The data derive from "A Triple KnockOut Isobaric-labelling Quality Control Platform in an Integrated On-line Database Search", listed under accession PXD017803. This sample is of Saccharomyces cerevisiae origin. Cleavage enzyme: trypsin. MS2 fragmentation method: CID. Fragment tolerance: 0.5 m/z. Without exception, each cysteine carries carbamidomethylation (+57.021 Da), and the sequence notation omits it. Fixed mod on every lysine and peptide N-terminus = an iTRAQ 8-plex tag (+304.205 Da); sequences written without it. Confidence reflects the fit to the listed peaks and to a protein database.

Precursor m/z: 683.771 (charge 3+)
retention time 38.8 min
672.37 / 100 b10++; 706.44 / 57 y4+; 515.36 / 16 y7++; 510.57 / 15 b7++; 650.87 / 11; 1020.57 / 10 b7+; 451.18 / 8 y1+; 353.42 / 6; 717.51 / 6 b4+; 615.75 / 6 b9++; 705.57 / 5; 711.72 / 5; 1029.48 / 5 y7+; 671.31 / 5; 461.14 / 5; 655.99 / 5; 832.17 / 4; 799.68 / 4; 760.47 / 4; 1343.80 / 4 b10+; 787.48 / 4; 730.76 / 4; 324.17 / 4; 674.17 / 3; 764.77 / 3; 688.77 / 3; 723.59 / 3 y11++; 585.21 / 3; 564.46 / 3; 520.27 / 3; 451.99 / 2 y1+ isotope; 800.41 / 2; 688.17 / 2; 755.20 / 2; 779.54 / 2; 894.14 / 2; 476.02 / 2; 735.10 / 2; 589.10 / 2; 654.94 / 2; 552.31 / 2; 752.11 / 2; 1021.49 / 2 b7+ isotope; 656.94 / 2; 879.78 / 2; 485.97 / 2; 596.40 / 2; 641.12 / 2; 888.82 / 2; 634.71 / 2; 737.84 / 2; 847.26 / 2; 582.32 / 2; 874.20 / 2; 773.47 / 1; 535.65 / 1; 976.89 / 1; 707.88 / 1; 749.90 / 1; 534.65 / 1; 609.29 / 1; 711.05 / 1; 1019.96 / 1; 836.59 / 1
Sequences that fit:
1) SVILFGVPLIPGTK (confidence 0.99)
Modified residues: only the fixed ones | Calculated mass: 2048.2859 Da | Share of listed intensity explained: 63% | Protein: Delta-aminolevulinic acid dehydratase (HEM2, P05373) | Residues whose order the peaks leave open: S1-I3, F5-V7, P8-L9, P11-T13